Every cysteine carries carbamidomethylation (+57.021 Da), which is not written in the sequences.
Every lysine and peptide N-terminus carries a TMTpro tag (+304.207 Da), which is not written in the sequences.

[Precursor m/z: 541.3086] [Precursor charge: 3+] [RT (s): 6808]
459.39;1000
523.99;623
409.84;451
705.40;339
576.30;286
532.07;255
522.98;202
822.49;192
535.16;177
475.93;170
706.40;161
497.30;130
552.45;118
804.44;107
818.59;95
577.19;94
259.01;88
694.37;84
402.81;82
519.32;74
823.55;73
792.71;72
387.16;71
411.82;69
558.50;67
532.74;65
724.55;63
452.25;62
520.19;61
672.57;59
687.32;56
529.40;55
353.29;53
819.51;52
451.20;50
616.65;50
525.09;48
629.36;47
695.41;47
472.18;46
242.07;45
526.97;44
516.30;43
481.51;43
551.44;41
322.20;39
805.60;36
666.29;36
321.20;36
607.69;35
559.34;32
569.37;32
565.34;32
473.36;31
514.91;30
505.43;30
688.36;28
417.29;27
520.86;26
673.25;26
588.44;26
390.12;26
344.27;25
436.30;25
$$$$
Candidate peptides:
* SITVLVEGENTR (0.99)
PTMs: only the fixed ones; Elemental formula: C63[13C]7H121N17[15N]2O24; Mass error: +2.0 ppm; Backbone bonds with an ion: 5 of 11; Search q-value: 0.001; Protein: DNA replication licensing factor MCM7 (MCM7, P33993)
Marked peaks: y7²⁺ at 402.81; b5²⁺ at 409.84; y8²⁺ or b6²⁺ at 459.39; b2 at 505.43; y4 at 519.32; b7²⁺ at 523.99; b8²⁺ at 552.45; y5 at 576.30; y5 M+1 at 577.19; b3-H2O at 588.44; y6 at 705.40; y6 M+1 at 706.40; y7 at 804.44; y7 M+1 at 805.60; b5 at 818.59; b5 M+1 at 819.51

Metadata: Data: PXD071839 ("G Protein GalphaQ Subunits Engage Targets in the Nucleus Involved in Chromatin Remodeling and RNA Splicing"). The sample was sourced from Homo sapiens. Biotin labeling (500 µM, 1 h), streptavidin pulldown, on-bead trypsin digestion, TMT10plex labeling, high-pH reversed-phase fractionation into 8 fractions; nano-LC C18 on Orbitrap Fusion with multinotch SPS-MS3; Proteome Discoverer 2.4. Sample conditions: strain: HEK293A; material: cells; extract: streptavidin pulldown of biotinylated proteins; multiplexed conditions: Galphaq(Q209L)-TurboID, Galphaq(wild type)-TurboID, TurboID-CaaX control. Digested with trypsin. The measurements used Orbitrap Fusion as the mass spectrometer and CID for fragmentation. The fragment scans are low resolution (about ±0.5 m/z).